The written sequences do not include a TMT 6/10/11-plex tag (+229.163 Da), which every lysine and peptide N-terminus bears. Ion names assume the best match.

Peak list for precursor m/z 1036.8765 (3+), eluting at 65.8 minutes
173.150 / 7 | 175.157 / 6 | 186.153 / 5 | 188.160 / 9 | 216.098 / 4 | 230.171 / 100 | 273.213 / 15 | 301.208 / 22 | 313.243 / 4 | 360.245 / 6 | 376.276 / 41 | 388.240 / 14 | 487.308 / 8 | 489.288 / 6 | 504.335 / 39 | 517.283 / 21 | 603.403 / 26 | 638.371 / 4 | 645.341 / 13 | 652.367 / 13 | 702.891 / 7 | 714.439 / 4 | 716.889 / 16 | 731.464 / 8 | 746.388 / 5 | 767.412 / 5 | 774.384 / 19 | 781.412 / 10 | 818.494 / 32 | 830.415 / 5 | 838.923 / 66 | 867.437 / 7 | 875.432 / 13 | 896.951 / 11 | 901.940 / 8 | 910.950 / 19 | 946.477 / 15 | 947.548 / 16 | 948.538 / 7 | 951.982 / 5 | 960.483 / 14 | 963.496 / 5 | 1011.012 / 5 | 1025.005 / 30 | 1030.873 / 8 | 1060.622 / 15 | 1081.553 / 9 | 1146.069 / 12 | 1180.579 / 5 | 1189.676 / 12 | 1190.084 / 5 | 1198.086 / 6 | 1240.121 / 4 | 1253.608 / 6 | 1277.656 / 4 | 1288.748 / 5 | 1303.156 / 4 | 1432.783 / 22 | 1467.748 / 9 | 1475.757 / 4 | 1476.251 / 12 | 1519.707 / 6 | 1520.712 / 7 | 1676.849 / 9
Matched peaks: 216.098 = internal SQ | 230.171 = cleaved tag | 273.213 = a1 | 301.208 = b1 | 360.245 = a2 | 376.276 = y1 | 388.240 = b2 | 487.308 = y2-NH3 | 489.288 = a3 | 504.335 = y2 | 517.283 = b3 | 603.403 = y3 | 645.341 = b4 | 652.367 = b8 2+ | 714.439 = y4-NH3 | 716.889 = b9 2+ | 731.464 = y4 | 746.388 = a5 | 774.384 = b5 | 781.412 = b10 2+ | 818.494 = y5 | 830.415 = b11-NH3 2+ | 838.923 = b11 2+ | 867.437 = b12 2+ | 875.432 = b6 | 901.940 = b13-H2O 2+ | 910.950 = b13 2+ | 946.477 = b7 | 960.483 = b14 2+ | 1025.005 = b15 2+ | 1030.873 = prec-H2O 3+ | 1060.622 = y7 | 1081.553 = b16 2+ | 1146.069 = b17 2+ | 1180.579 = b18-H2O 2+ | 1253.608 = b19 2+ | 1303.156 = b20 2+ | 1432.783 = b9 | 1676.849 = b11
Shortlist:
#1 ASEQETAKEEDGSVELESQVQK (prob. 99%)
PTMs: only the fixed ones
Calculated mass: 3107.6079 Da
Error: -0.1 ppm
Explained intensity: 80%
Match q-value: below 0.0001
Protein: Protein ARK2N (ARK2N, Q96B23)
Position in protein: 22-43

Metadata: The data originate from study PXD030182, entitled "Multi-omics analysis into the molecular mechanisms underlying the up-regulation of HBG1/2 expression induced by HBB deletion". Material from Homo sapiens was analysed. Sample details: strain: HUDEP2; material: cells; mixed conditions: wild type and HBB knockout. The digesting enzyme was trypsin. Run on LTQ Orbitrap, fragmented with HCD.